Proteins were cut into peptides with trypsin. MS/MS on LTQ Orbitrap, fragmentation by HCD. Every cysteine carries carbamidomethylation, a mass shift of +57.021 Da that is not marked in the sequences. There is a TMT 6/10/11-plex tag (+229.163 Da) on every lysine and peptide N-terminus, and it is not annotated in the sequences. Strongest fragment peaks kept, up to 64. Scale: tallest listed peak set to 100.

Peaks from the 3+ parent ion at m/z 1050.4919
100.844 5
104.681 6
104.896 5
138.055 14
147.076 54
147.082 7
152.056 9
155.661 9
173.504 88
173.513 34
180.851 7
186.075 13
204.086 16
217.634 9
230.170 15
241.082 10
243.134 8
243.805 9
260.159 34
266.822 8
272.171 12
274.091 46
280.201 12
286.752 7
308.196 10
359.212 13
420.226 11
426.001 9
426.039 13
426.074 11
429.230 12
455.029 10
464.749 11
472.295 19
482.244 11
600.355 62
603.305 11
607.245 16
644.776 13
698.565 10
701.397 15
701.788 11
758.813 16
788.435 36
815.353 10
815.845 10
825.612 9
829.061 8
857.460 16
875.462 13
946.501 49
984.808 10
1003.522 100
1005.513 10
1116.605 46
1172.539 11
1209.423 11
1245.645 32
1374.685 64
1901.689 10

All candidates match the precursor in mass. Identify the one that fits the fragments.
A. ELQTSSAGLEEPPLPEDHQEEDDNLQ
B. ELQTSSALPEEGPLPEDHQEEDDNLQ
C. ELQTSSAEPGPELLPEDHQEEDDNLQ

Choice A (ELQTSSAGLEEPPLPEDHQEEDDNLQ). Match counts for b and y ions: 13 for A, 9 for B and 9 for C.

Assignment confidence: 0.99
Matched peaks: 147.076 y1; 230.170 intact tag; 243.134 y2-NH3; 260.159 y2; 308.196 int. PPL; 359.212 b1; 472.295 b2; 600.355 b3; 607.245 int. PEDHQ; 701.397 b4; 788.435 b5; 857.460 b6-H2O; 875.462 b6; 946.501 b7; 1003.522 b8; 1116.605 b9; 1245.645 b10; 1374.685 b11